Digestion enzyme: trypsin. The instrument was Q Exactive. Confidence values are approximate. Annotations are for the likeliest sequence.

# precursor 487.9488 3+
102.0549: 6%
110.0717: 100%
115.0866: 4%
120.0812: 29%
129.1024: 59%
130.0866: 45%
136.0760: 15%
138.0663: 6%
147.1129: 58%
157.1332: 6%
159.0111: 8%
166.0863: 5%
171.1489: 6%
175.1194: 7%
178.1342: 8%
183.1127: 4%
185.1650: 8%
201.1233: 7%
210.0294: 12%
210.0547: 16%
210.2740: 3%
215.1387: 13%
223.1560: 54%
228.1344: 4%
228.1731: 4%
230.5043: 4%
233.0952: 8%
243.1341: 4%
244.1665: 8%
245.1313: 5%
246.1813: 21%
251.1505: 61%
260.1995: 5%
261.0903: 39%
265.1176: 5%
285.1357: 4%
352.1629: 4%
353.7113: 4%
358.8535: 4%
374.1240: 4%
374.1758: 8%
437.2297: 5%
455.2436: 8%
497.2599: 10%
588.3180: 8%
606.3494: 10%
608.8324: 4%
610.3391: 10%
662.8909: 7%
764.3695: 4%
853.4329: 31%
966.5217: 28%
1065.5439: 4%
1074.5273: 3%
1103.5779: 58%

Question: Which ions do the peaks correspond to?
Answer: 110.0717 H immonium | 129.1024 y1-H2O | 130.0866 y1-NH3 | 147.1129 y1 | 223.1560 a2 | 228.1731 y2-H2O | 246.1813 y2 | 251.1505 b2 | 353.7113 b5²⁺ | 437.2297 b3 | 606.3494 y10²⁺ | 608.8324 b10²⁺ | 662.8909 y11²⁺ | 1103.5779 b9

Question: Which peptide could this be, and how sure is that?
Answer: HLWLRPGQDIVK
ID confidence: almost certain